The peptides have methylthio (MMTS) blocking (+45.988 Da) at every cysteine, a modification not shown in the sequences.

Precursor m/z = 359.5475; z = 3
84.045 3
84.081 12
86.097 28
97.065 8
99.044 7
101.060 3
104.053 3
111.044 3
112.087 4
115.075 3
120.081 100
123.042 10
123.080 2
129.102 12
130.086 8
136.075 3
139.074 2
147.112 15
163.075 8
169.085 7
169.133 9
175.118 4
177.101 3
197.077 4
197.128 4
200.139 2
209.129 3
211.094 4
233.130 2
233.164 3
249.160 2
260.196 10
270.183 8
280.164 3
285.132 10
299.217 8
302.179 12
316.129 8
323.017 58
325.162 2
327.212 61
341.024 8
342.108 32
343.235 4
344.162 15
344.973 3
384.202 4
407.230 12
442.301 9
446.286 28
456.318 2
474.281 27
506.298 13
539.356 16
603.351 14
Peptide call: RIGFPVM[Oxidation]IK (very strong)
Mods: oxidation on M7; Molecular formula: C50H85N13O11S; Precursor mass error: -0.5 ppm; Intensity explained: 65%; Cleavages seen: 6 of 8; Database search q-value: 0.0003; Protein: Acetyl-CoA carboxylase (ACC1, Q00955); Position in protein: 244-252; Precursor neutral mass: 1075.621 Da; Order not shown by the fragments: R1-G3
Marked peaks: K-NH3 immonium = 84.081 | L/I immonium = 86.097 | M immonium = 104.053 | R-NH3 immonium = 112.087 | F immonium = 120.081 | y1-H2O = 129.102 | y1-NH3 = 130.086 | y1 = 147.112 | int PV-CO = 169.133 | int PV = 197.128 | y2 = 260.196 | a3 = 299.217 | y5++ = 302.179 | b3 = 327.212 | y3-CH4SO = 343.235 | int PVM[Oxidation] = 344.162 | y3 = 407.230 | y4-CH4SO = 442.301 | a4 = 446.286 | b4 = 474.281 | y4 = 506.298 | y5-CH4SO = 539.356 | y5 = 603.351

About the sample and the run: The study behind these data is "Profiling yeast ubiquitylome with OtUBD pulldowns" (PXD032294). The sample comes from Saccharomyces cerevisiae. Conditions of this sample: material: whole cell lysate, affinity pulldown eluate; medium: YPD; time: mid-exponential phase. For digestion, trypsin was used. Spectra were acquired on Q Exactive.